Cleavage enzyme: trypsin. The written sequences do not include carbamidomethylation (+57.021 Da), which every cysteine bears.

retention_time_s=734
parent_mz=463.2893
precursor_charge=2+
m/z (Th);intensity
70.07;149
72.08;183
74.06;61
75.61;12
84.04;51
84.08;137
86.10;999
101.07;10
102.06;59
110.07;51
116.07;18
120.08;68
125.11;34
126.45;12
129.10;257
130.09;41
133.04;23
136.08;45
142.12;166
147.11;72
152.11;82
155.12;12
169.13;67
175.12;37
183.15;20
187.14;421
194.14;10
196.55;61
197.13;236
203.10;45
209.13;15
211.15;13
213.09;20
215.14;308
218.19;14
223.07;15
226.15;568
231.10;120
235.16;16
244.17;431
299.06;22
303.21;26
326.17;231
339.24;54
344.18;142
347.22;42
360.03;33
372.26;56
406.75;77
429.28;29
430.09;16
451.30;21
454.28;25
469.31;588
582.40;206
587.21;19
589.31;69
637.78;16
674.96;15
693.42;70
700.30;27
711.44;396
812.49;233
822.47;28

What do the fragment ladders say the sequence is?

With m/z 463.2893 and charge 2+, the precursor has a neutral mass of 924.564 Da.

y-ion ladder, read starting at the C-terminus, from H2O plus a proton (19.018):
y1 147.11: +128.09 = K
y2 244.17: +97.06 = P
y3 372.26: +128.09 = K
y4 469.31: +97.05 = P
y5 582.40: +113.09 = L/I
y6 711.44: +129.04 = E
y7 812.49: +101.05 = T
From the last y ion up to MH+: 113.08 = L/I

b-ion ladder, read starting at the N-terminus, from a single proton (1.007):
b2 215.14: +214.13 = a gap (could be L/I + T, in either order)
b3 344.18: +129.04 = E

Record: peptide LTELPKPK, matched; mass 924.564 Da, calculated. The mass differences alone cannot distinguish L from I.

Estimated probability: 0.99
Marked peaks:
- P immonium, 70.07
- T immonium, 74.06
- E-H2O immonium, 84.04
- K-NH3 immonium, 84.08
- L/I immonium, 86.10
- E immonium, 102.06
- y1-H2O, 129.10
- y1-NH3, 130.09
- y1, 147.11
- int(LP-CO), 183.15
- a2, 187.14
- b2-H2O, 197.13
- int(TE-CO), 203.10
- int(LP), 211.15
- int(TE-H2O), 213.09
- b2, 215.14
- y2-H2O, 226.15
- int(TE), 231.10
- y4²⁺, 235.16
- y2, 244.17
- b3-H2O, 326.17
- int(LPK), 339.24
- b3, 344.18
- y6-H2O²⁺, 347.22
- y3, 372.26
- y7²⁺, 406.75
- y4-H2O, 451.30
- parent-H2O²⁺, 454.28
- y4, 469.31
- y5, 582.40
- y6-H2O, 693.42
- y6, 711.44
- y7, 812.49